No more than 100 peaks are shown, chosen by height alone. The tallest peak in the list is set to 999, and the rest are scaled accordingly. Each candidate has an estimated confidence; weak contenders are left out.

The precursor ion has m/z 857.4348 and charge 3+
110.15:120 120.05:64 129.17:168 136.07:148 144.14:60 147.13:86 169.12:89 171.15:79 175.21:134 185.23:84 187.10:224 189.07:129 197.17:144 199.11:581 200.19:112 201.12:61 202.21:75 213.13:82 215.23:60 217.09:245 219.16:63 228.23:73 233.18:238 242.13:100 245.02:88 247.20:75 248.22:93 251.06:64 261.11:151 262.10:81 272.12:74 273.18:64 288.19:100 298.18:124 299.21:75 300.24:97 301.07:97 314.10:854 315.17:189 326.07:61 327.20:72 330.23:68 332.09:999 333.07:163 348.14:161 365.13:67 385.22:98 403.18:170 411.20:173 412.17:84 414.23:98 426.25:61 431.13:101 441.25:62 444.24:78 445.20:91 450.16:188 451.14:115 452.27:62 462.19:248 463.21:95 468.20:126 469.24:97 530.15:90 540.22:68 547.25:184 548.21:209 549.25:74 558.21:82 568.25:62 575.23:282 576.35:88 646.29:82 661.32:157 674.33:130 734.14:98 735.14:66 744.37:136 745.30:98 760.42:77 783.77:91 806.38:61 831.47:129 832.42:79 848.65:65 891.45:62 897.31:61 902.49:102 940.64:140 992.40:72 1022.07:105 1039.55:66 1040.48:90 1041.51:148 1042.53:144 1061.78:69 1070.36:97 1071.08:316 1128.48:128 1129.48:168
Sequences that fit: {"DTDVPYSNIVALNEHAAVLHYTK": 0.99}
Modified residues: none
Calculated mass: 2569.2813 Da
Share of listed intensity explained: 38%
Cleavages seen: 15 of 22
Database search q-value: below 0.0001
Neutral mass: 2569.283 Da
Order not shown by the fragments: D1-T2, S7-V10, A11-E14
Labelled peaks: 110.15 is H immonium, 136.07 is Y immonium, 147.13 is y1, 189.07 is a2, 199.11 is b2-H2O, 217.09 is b2, 248.22 is y2, 314.10 is b3-H2O, 332.09 is b3, 403.18 is a4, 411.20 is y3, 431.13 is b4, 548.21 is y4, 549.25 is y4 13C, 661.32 is y5, 734.14 is y13 2+, 760.42 is y6, 831.47 is y7, 832.42 is y7 13C, 902.49 is y8, 940.64 is y17 2+, 1022.07 is y18 2+, 1039.55 is y9

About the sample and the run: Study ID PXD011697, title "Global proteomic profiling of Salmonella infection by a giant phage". Organism(s): Salmonella phage SPN3US. Recorded for this sample: material: cells; medium: M9CA medium with glucose. The proteins were cleaved with trypsin. Spectrometer: Orbitrap Fusion Lumos. Fragment masses are of low resolution, good to about 0.5 m/z.